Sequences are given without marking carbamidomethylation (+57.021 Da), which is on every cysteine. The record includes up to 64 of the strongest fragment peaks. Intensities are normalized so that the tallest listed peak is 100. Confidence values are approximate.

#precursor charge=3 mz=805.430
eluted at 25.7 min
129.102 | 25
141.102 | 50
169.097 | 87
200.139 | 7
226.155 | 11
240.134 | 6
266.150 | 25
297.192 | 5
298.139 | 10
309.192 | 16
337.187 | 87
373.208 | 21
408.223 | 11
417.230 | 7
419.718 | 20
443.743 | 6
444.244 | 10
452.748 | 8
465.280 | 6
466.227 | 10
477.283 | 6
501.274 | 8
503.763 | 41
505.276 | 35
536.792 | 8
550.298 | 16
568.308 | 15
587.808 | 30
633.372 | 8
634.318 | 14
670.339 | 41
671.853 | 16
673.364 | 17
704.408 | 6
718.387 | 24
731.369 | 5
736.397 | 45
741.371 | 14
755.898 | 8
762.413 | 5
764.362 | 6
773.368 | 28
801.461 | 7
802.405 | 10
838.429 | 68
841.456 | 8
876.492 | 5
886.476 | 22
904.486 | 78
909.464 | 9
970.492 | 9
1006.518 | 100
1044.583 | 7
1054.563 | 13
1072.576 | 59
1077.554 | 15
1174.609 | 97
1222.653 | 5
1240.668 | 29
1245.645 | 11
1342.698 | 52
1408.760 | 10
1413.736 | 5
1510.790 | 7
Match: EAAKPAPAPAPAPAPAPAPAPEAPKE
Probability: 99%
Theoretical neutral mass: 2413.2642 Da | Matched intensity: 88% | Bonds covered: 17 of 25 | Protein: Myosin light chain 4 (MYL4, P12829) | Position in protein: 11-36 | Taxon: Homo sapiens | Peptide ends: one end was not made by the enzyme | Order not fixed by the main ion series: A2-A6, P7-A8, P21-E22, P24-E26
Peak identities:
141.102,int(PA-CO)
169.097,int(PA)
200.139,int(AK)
226.155,int(KP)
240.134,b5-H2O^2
266.150,int(PAP)
297.192,int(AKP)
298.139,int(APE)
337.187,int(PAPA)
373.208,y3
408.223,b9-H2O^2
417.230,b9^2
419.718,y8^2
443.743,b10-H2O^2
444.244,y4
452.748,b10^2
466.227,int(PAPEA)
501.274,b11^2
503.763,y10^2
505.276,int(PAPAPA)
536.792,b12^2
550.298,b6-H2O
568.308,b6
587.808,y12^2
670.339,y6
671.853,y14^2
718.387,b8-H2O
736.397,b8
741.371,y7
755.898,y16^2
762.413,y25^3
838.429,y8
876.492,a10
886.476,b10-H2O
904.486,b10
909.464,y9
1006.518,y10
1044.583,a12
1054.563,b12-H2O
1072.576,b12
1077.554,y11
1174.609,y12
1222.653,b14-H2O
1240.668,b14
1245.645,y13
1342.698,y14
1408.760,b16
1413.736,y15
1510.790,y16

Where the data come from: Source species: Homo sapiens. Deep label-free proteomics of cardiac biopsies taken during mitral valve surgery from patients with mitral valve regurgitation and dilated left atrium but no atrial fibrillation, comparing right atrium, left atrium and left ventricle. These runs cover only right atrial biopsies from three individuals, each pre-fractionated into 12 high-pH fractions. Conditions of this sample: material: right atrium biopsy; clinical group: mitral valve regurgitation; fraction: 6. The proteins underwent trypsin digestion. These are HCD spectra acquired on Q Exactive.